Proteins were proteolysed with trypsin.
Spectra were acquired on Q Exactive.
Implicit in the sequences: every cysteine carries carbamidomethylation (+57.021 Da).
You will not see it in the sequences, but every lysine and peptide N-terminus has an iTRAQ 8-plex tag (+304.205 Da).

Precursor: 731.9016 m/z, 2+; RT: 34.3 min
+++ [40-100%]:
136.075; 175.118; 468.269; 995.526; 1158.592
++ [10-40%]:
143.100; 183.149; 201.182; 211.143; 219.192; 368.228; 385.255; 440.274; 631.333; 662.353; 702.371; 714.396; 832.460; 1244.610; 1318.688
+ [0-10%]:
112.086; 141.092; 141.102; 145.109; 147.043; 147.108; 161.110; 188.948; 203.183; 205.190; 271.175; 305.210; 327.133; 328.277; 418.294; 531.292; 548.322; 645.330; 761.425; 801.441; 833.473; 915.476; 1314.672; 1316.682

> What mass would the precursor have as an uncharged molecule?
A neutral mass of 1461.789 Da follows from (m/z − 1.00728) × 2.

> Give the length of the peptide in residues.
9 residues.

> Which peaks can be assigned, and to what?
175.12 y1+, 385.26 y3+, 548.32 y4+, 662.35 y5+, 761.43 y6+, 832.46 y7+, 995.53 y8+, 468.27 b1+, 631.33 b2+, 702.37 b3+, 801.44 b4+, 915.48 b5+, 271.18 y2-NH3+, 368.23 y3-NH3+, 531.29 y4-NH3+, 645.33 y5-NH3+, 1158.59 b7-NH3+, 440.27 a1+, 183.15 int PL-CO, 211.14 int PL, 112.09 immonium R-NH3, 136.08 immonium Y, 305.21 intact tag

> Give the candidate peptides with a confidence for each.
- YYAVNYPLR (firm, 99%)

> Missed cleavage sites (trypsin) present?
No missed sites.